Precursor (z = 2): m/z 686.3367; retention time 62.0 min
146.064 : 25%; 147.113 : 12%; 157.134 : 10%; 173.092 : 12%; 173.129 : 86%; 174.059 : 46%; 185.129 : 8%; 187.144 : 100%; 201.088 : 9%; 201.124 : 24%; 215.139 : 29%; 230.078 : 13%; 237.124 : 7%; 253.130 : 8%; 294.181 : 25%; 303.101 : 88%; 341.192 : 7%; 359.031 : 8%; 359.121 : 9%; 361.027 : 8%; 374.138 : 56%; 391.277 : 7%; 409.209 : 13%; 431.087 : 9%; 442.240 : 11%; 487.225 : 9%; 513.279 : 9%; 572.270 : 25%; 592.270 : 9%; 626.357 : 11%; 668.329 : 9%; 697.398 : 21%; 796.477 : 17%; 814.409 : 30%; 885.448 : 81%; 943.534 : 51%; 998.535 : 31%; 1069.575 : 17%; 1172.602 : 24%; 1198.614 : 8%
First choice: [Acetyl]-MEAIAK[GG]YDFK
Confidence in the match: 0.99
Modified residues: acetylation on the N-terminus and a diglycine remnant of ubiquitin on K6
Error: +3.5 ppm
Share of listed intensity explained: 52%
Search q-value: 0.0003
From protein: Growth factor receptor-bound protein 2 (GRB2, P62993)
Protein positions: 1-10
Precursor neutral mass: 1370.659 Da
What each peak is: 147.113: y1, 294.181: y2, 409.209: y3, 572.270: y4, 814.409: y5, 885.448: y6, 998.535: y7, 1069.575: y8, 1198.614: y9, 174.059: b1, 303.101: b2, 374.138: b3, 487.225: b4, 146.064: a1, 157.134: int(AI-CO), 173.092: int(EA-CO), 185.129: int(AI), 201.088: int(EA), 592.270: int(AK[GG]YD)

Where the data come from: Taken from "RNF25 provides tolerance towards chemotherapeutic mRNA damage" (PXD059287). The biological material was derived from Homo sapiens. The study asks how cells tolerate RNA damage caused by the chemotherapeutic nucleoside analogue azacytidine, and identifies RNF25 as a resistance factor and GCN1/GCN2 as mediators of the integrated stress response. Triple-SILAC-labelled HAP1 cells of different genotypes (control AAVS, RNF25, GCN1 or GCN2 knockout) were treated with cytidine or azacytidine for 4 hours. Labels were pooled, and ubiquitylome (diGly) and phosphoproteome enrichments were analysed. The sample: strain: HAP1; material: cells; dose: 5 µM; time: 4 hours; extract: diGly (ubiquitin remnant) peptide enrichment. Peptides were generated by digestion with trypsin. Data were collected with HCD fragmentation on Q Exactive Plus.